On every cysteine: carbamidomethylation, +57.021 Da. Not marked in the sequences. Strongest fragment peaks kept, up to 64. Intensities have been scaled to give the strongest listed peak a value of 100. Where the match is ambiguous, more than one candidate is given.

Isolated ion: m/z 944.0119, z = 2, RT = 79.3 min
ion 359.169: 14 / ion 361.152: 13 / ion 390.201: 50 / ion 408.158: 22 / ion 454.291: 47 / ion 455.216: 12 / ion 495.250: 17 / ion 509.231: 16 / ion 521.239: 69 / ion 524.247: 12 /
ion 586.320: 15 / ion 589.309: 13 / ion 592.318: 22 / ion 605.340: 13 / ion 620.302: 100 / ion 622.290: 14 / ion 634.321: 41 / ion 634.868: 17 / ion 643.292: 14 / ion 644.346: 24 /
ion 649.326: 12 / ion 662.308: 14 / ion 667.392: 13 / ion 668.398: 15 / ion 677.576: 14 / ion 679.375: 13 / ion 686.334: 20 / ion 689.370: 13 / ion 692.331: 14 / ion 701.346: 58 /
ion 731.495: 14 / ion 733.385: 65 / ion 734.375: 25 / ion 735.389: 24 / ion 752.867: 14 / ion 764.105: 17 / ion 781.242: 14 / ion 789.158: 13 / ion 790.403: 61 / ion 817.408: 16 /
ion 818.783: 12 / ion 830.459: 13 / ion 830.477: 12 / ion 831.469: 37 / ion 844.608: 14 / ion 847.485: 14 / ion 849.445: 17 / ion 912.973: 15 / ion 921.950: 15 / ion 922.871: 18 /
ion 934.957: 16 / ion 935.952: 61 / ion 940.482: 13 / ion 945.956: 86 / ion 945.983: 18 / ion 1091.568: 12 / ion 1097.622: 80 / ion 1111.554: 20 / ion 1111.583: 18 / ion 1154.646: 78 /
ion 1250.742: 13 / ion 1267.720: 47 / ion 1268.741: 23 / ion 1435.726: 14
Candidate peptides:
- LFEMVLGPAVYNVPLPK	0.90
Mods: none
Molecular formula: C91H143N19O22S
Calculated monoisotopic mass: 1886.0376 Da
Intensity explained: 38%
Bonds covered: 7 of 16
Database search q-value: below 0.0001
Ion assignments:
620.302	b5
1097.622	y10
1154.646	y11
521.239	b4
733.385	b6
790.403	b7
390.201	b3
454.291	y4
1267.720	y12
940.482	b9-H2O
830.477	y7

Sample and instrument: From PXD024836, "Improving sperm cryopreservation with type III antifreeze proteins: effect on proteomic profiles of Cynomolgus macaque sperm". Sample conditions: organism: Macaca fascicularis; material: sperm. Protease used: trypsin. The instrument in this experiment was timsTOF Pro.